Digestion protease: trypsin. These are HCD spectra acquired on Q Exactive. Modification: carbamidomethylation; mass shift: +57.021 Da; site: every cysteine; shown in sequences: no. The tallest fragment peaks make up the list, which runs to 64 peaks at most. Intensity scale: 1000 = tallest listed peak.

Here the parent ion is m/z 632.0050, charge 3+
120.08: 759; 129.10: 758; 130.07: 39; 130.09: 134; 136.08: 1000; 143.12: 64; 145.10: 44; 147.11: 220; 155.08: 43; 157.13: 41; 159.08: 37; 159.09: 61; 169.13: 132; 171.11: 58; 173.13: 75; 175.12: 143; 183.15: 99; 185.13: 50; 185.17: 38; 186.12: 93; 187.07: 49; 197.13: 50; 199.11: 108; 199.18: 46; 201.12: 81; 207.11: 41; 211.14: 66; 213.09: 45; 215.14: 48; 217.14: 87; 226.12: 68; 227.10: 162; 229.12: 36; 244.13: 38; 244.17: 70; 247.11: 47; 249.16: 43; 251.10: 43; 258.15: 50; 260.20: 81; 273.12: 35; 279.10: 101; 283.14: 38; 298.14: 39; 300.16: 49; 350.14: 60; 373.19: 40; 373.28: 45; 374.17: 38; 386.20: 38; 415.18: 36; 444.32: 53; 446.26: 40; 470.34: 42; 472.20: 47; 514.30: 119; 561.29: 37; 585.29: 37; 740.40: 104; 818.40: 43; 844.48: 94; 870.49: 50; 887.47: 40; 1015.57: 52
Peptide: KSQGIPEFYGDDIALLK (prob. 99%)
Modified residues: none
Precursor error: +2.5 ppm
Share of listed intensity explained: 67%
Precursor neutral mass: 1892.993 Da
Assigned peaks: imm. F (120.08); y1-H2O (129.10); y1-NH3 (130.09); imm. Y (136.08); int. GI-CO (143.12); y1 (147.11); int. IA-CO (157.13); int. GI (171.11); int. IP-CO (183.15); int. IA (185.13); b2-NH3 (199.11); int. DI-CO (201.12); int. IP (211.14); int. PE (227.10); int. DI (229.12); y2 (260.20); int. SQG (273.12); int. DIA (300.16); y3 (373.28); int. PEF (374.17); int. SQGI (386.20); y4 (444.32); b5 (514.30); b7 (740.40); y8 (844.48); b8 (887.47)